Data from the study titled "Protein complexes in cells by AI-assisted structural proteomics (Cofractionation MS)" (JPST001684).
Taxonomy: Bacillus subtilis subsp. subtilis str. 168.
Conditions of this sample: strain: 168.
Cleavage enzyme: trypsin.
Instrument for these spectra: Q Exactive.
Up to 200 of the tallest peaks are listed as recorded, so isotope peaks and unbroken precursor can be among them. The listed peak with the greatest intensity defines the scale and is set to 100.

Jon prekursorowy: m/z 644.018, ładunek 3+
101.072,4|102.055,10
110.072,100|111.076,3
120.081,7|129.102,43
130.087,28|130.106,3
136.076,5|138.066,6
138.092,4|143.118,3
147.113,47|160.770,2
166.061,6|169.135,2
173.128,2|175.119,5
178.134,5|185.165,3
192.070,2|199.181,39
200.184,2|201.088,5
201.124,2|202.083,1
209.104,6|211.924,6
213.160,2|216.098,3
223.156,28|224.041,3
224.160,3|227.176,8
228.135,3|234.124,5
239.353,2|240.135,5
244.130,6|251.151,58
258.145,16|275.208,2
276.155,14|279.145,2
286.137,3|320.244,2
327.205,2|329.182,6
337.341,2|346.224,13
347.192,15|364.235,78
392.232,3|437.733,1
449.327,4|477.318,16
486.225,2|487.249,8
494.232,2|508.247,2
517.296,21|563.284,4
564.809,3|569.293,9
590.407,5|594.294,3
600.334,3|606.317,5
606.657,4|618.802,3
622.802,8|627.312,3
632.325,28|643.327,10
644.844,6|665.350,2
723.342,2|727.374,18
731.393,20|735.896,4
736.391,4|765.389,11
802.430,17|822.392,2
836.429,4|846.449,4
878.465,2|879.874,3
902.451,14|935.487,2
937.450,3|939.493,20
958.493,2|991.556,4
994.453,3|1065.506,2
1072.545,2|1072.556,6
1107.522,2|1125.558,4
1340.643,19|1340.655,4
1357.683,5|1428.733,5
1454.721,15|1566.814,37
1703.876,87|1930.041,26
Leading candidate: ILHLLSQGEHAVN[Deamidated]GIAEK (prob. 99%)
Modifications: deamidation on N13 | Calculated monoisotopic mass: 1929.0320 Da | Backbone bonds with an ion: 15 of 17 | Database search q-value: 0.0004 | Protein match: HTH-type transcriptional repressor CzrA (czrA, O31844) | Taxon: Bacillus subtilis | Measured neutral mass: 1929.032 Da
Fragment ions: 101.072 imm(Q) | 102.055 imm(E) | 110.072 imm(H) | 111.076 imm(H) iso1 | 129.102 y1-H2O | 130.087 y1-NH3 | 130.106 y1-H2O iso1 | 147.113 y1 | 173.128 int. LS-CO | 199.181 a2 | 200.184 a2 iso1 | 201.088 int. AE | 201.124 int. LS | 209.104 int. HA | 216.098 int. SQ | 223.156 int. LH-CO | 224.160 int. LH-CO iso1 | 227.176 b2 | 251.151 int. LH | 258.145 y2-H2O | 276.155 y2 | 329.182 y3-H2O | 346.224 b3-H2O | 347.192 y3 | 364.235 b3 | 449.327 a4 | 477.318 b4 | 517.296 y5 | 563.284 y11(2+) | 564.809 b10(2+) | 590.407 b5 | 600.334 b11(2+) | 618.802 y12-NH3(2+) | 627.312 y12(2+) | 632.325 y6 | 727.374 y14(2+) | 731.393 y7 | 735.896 b14(2+) | 736.391 b14(2+) iso1 | 802.430 y8 | 939.493 y9 | 991.556 b9 | 1125.558 y11 | 1340.643 y13 | 1566.814 y15 | 1703.876 y16 | 1930.041 precursor